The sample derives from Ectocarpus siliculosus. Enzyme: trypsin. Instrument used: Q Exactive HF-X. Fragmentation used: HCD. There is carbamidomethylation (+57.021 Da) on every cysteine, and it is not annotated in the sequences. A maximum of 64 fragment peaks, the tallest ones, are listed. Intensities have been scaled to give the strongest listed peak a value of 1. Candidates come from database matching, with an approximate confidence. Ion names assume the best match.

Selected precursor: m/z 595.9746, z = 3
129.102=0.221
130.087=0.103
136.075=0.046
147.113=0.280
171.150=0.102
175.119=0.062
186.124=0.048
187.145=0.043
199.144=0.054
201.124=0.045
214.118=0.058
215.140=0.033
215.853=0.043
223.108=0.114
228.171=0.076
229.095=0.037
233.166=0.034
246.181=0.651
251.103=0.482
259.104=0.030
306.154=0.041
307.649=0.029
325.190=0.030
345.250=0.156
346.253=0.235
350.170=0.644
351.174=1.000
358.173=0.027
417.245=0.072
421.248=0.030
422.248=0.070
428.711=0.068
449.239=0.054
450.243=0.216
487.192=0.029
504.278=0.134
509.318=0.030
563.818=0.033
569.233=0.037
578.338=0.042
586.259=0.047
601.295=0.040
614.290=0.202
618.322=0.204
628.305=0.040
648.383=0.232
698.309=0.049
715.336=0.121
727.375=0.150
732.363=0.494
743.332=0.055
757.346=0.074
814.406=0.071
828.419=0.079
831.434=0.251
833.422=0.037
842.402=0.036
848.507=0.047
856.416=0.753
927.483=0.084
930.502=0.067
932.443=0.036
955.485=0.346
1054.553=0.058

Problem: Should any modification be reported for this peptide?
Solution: No modification to report.

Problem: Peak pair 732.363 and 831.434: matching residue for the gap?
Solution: gap=99.071; residue=valine (V); residue mass=99.068

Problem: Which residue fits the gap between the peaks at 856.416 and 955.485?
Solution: Between the peaks lies a gap of 99.069, matching valine (V), for which the residue mass is 99.068.

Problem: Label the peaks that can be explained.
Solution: 147.113: y1+ | 246.181: y2+ | 417.245: y4+ | 504.278: y5+ | 618.322: y6+ | 732.363: y7+ | 831.434: y8+ | 930.502: y9+ | 214.118: b2+ | 614.290: b5+ | 307.649: b5++ | 727.375: b6+ | 856.416: b7+ | 428.711: b7++ | 955.485: b8+ | 1054.553: b9+ | 129.102: y1-H2O+ | 130.087: y1-NH3+ | 228.171: y2-H2O+ | 601.295: y6-NH3+ | 715.336: y7-NH3+ | 358.173: y7-NH3++ | 814.406: y8-NH3+ | 186.124: a2+ | 828.419: a7+ | 171.150: int VV-CO | 199.144: int VV | 229.095: int NN | 259.104: int NSG

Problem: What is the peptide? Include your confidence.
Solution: VNREDLEVVNNSGNVK
Confidence: firm, 99%
Next best: nothing close

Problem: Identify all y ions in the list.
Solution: y1, y2, y4, y5, y6, y7, y8 and y9.

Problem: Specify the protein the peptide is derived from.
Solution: Transcription elongation factor SPT5 (Esi_0117_0017, D7FI29), residues 572 to 587.

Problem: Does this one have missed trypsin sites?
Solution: Missed sites: 1, after R3.